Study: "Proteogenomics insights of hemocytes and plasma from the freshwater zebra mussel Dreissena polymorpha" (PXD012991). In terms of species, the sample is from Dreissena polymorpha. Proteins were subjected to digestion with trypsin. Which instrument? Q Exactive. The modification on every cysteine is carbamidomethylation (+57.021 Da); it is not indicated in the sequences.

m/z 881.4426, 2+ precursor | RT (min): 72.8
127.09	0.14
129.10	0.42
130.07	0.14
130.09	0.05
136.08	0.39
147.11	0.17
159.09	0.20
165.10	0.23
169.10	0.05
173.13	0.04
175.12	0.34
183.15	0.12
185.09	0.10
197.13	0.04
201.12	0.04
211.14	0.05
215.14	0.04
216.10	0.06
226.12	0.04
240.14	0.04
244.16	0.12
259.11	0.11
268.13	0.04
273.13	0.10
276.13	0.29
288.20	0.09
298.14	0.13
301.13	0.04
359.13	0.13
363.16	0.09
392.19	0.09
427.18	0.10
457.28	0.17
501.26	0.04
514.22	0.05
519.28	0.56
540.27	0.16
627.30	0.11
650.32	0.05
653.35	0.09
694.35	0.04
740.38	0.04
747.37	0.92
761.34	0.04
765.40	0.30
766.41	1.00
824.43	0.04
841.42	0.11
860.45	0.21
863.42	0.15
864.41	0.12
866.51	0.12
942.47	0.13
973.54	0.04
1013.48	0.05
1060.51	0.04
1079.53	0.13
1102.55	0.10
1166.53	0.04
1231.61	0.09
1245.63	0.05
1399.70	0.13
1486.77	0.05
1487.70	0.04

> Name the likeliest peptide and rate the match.
FQSPAEELIPMPSTSK, secure, 99%

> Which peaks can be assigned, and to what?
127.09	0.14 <unknown>
129.10	0.42 <y1-H2O>
130.07	0.14 <unknown>
130.09	0.05 <y1-NH3>
136.08	0.39 <unknown>
147.11	0.17 <y1>
159.09	0.20 <unknown>
165.10	0.23 <unknown>
169.10	0.05 <unknown>
173.13	0.04 <unknown>
175.12	0.34 <unknown>
183.15	0.12 <unknown>
185.09	0.10 <unknown>
197.13	0.04 <unknown>
201.12	0.04 <unknown>
211.14	0.05 <unknown>
215.14	0.04 <unknown>
216.10	0.06 <unknown>
226.12	0.04 <unknown>
240.14	0.04 <unknown>
244.16	0.12 <unknown>
259.11	0.11 <b2-NH3>
268.13	0.04 <unknown>
273.13	0.10 <unknown>
276.13	0.29 <b2>
288.20	0.09 <unknown>
298.14	0.13 <internal-PAE>
301.13	0.04 <unknown>
359.13	0.13 <unknown>
363.16	0.09 <b3>
392.19	0.09 <unknown>
427.18	0.10 <internal-PAEE>
457.28	0.17 <unknown>
501.26	0.04 <y5-H2O>
514.22	0.05 <unknown>
519.28	0.56 <y5>
540.27	0.16 <internal-PAEEL>
627.30	0.11 <unknown>
650.32	0.05 <y6>
653.35	0.09 <internal-PAEELI>
694.35	0.04 <unknown>
740.38	0.04 <unknown>
747.37	0.92 <y7>
761.34	0.04 <unknown>
765.40	0.30 <unknown>
766.41	1.00 <unknown>
824.43	0.04 <unknown>
841.42	0.11 <unknown>
860.45	0.21 <y8>
863.42	0.15 <unknown>
864.41	0.12 <unknown>
866.51	0.12 <unknown>
942.47	0.13 <unknown>
973.54	0.04 <y9>
1013.48	0.05 <unknown>
1060.51	0.04 <unknown>
1079.53	0.13 <unknown>
1102.55	0.10 <unknown>
1166.53	0.04 <unknown>
1231.61	0.09 <y11>
1245.63	0.05 <unknown>
1399.70	0.13 <y13>
1486.77	0.05 <y14>
1487.70	0.04 <unknown>

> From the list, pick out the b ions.
b2 and b3.